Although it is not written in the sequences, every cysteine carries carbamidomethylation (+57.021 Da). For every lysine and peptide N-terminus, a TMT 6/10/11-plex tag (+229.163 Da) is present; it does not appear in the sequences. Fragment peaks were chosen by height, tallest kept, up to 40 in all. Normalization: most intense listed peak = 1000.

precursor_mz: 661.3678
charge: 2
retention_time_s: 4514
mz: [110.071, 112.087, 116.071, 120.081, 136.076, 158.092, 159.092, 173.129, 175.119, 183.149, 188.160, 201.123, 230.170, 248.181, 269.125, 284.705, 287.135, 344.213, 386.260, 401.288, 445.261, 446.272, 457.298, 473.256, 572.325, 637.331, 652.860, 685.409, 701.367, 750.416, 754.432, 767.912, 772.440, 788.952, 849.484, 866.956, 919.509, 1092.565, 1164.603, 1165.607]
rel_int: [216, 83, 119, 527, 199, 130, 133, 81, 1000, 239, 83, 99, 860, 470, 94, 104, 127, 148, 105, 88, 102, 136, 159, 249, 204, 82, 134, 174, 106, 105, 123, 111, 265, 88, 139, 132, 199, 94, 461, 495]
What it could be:
#1 NEVLSFVER, 99%
Modifications: only the fixed ones
Molecular formula: C56[13C]4H97N14[15N]O18
Mass error: -2.3 ppm
Share of listed intensity explained: 57%
Cleavages seen: 7 of 8
Protein: Methionine--tRNA ligase (metG, Q31P47)
Taxon: Synechococcus elongatus
Stretches of unproven order: V7-E8
Peak annotations:
112.087 → imm. R-17
120.081 → imm. F
158.092 → y1-17
173.129 → int. LS-28
175.119 → y1
201.123 → int. LS
230.170 → tag ion
287.135 → y2-17
344.213 → b1
445.261 → a2
473.256 → b2
572.325 → b3
637.331 → y5
652.860 → precursor-17^2
685.409 → b4
750.416 → y6
754.432 → b5-18
772.440 → b5
849.484 → y7
919.509 → b6

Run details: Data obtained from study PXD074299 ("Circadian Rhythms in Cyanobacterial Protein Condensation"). Organism(s): Synechococcus elongatus PCC 7942 = FACHB-805. Experimental condition: strain: PCC 7942; time: dawn; extract: soluble supernatant fraction. Proteins were cut into peptides with trypsin. MS instrument: Orbitrap Fusion Lumos | fragmentation: HCD.